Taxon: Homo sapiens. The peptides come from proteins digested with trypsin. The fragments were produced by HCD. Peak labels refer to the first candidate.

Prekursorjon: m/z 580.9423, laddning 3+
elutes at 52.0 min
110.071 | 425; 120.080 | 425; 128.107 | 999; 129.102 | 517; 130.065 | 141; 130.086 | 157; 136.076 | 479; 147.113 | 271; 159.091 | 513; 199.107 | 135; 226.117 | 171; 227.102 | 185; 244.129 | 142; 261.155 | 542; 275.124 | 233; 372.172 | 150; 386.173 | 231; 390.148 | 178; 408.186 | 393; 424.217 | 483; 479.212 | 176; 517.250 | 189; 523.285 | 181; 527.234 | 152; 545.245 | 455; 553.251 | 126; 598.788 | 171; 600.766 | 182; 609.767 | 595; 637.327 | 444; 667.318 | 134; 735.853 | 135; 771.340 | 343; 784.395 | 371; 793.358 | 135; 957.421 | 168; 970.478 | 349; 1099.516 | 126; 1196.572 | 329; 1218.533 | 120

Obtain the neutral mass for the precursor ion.
1739.805 Da = 3 × (m/z − 1.00728).

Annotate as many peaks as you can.
y1 +K at 147.11, y2 +N at 261.16, y3 +Y at 424.22, y4 +V at 523.29, y5 +N at 637.33, y6 +F at 784.40, y7 +W at 970.48, y8 +E at 1099.52, y9 +P at 1196.57, y9++ at 598.79, y10++ +H at 667.32, y11++ +H at 735.85, y12++ +D at 793.36, b3 +[Acetyl]-LDH at 408.19, b4 +H at 545.25, b6 +PE at 771.34, b6++ at 386.17, b7 +W at 957.42, b7++ at 479.21, b9 +FN at 1218.53, b9++ at 609.77, y1-H2O at 129.10, y1-NH3 at 130.09, y2-NH3 at 244.13, b4-H2O at 527.23, b9-H2O++ at 600.77, a1 at 128.11, a4 at 517.25, internal-PE-CO at 199.11, internal-PE at 227.10, internal-HH at 275.12, internal-DHH at 390.15, imm H at 110.07, imm F at 120.08, imm Y at 136.08, imm W at 159.09

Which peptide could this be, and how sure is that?
[Acetyl]-LDHHPEWFNVYNK
Estimated probability: 99%
Not ruled out: none close

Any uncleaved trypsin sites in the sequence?
Missed cleavages: none.

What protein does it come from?
Pterin-4-alpha-carbinolamine dehydratase (PCBD1, P61457), residues 60 to 72.

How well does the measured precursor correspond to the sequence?
The computed m/z is 580.9425; the error is therefore -0.3 ppm.